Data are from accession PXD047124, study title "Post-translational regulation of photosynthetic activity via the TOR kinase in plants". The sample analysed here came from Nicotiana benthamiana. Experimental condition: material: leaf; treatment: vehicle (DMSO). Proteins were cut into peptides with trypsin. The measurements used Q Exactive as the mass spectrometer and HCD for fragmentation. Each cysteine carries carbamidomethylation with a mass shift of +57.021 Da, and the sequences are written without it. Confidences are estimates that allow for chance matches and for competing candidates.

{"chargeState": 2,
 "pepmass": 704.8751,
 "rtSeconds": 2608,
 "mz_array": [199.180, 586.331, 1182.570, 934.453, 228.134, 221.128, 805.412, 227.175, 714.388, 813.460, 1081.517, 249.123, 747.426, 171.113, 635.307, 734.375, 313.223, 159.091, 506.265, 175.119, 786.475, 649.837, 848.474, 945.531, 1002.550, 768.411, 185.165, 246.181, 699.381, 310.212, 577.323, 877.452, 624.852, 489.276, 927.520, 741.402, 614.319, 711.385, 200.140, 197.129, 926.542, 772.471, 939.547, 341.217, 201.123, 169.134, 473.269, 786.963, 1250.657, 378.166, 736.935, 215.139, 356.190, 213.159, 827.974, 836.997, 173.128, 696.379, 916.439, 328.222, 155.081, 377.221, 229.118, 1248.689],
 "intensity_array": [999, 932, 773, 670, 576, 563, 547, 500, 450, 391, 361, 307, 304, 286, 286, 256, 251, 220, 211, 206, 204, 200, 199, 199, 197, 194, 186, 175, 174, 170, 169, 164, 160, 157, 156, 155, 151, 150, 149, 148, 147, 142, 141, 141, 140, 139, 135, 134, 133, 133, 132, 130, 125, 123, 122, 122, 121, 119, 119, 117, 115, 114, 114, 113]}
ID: LLTFEAVEEMVK
Estimated probability: 99%
Competing matches: n/a
Monoisotopic mass: 1407.7320 Da; Explained intensity: 35%; Backbone bonds with an ion: 9 of 11
Peak assignments: 199.180 -> a2 | 227.175 -> b2 | 246.181 -> y2 | 310.212 -> b3-H2O | 328.222 -> b3 | 377.221 -> y3 | 378.166 -> internal TFE | 506.265 -> y4 | 635.307 -> y5 | 734.375 -> y6 | 805.412 -> y7 | 916.439 -> y8-H2O | 934.453 -> y8 | 1081.517 -> y9 | 1182.570 -> y10